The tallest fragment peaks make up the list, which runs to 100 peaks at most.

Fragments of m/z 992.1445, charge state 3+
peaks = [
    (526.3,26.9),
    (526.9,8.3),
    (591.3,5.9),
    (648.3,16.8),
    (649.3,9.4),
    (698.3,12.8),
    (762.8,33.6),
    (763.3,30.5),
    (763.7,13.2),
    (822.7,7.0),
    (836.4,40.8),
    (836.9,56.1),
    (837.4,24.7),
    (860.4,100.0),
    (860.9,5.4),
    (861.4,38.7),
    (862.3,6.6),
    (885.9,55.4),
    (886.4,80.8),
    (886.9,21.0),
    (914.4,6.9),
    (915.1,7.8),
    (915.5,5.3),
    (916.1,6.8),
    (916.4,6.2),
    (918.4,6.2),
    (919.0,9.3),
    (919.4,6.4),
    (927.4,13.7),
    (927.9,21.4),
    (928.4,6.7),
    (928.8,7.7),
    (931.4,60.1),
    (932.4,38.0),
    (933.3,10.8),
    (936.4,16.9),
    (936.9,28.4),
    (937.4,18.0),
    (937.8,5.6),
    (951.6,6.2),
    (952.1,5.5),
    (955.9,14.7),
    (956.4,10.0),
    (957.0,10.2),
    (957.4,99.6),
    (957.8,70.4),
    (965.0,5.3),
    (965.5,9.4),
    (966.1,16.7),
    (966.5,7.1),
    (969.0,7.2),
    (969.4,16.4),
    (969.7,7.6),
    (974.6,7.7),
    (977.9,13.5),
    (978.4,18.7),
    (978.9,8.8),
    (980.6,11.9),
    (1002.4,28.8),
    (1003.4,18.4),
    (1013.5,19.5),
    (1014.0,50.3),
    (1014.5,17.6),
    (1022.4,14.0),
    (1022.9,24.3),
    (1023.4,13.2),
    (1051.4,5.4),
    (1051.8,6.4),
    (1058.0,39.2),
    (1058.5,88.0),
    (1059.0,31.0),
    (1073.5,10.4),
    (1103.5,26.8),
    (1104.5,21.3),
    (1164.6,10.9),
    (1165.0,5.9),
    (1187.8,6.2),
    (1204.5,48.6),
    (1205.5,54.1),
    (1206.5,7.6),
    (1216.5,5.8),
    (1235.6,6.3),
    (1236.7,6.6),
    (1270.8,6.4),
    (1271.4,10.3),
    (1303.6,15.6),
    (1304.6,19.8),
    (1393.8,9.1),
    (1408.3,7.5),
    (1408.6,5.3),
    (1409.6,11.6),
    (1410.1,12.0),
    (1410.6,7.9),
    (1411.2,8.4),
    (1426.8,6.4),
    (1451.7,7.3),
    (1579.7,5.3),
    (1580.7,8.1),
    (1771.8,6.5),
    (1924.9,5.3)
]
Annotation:
ion	m/z
y5	648.3
y6	763.3
y7	860.4
y8	931.4
y9	1002.4
y10	1103.5
y11	1204.5
y12	1303.6
y14	1579.7
b6(2+)	526.3
b8	1235.6
b9(2+)	698.3
b10(2+)	762.8
b11(2+)	836.9
b12(2+)	886.4
b13(2+)	936.9
b15(2+)	1022.9
b16(2+)	1058.5
y8-NH3	914.4
b2-NH3	591.3
b5-NH3	919.4
b15-H2O(2+)	1013.5
y16(2+) or b13-H2O(2+)	927.4
b14-NH3(2+) or b14-H2O(2+)	978.4
y5 M+1	649.3
y8 M+1	932.4
y9 M+1	1003.4
y10 M+1	1104.5
Sequence: [TMTpro]-FREQADALC[Carbamidomethyl]EFVTTAAPDEEQSR
ID confidence: 0.99
Mods: a TMTpro tag on the N-terminus and carbamidomethylation on C9 | Chemical formula: C120[13C]7H197N33[15N]2O45S | Error: +0.6 ppm | Share of listed intensity explained: 44% | Cleavages seen: 12 of 22 | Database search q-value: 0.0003 | Source protein: Acyl-CoA dehydrogenase (KY5_7969, A0A291QN75) | Residues: 453-475 | Species: Streptomyces formicae | Measured neutral mass: 2973.412 Da | Stretches of unproven order: F1-D6, A7-L8, E19-R23

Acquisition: Species sampled: Streptomyces formicae. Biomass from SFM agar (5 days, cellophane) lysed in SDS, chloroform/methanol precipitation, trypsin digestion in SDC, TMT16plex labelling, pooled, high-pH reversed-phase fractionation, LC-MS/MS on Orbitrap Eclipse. Conditions of this sample: material: whole-cell biomass; medium: SFM agar; time: 5 days growth. Digestion: trypsin. Mass spectrometer Orbitrap Eclipse, fragmentation CID. Expect fragment mass errors of up to 0.5 m/z.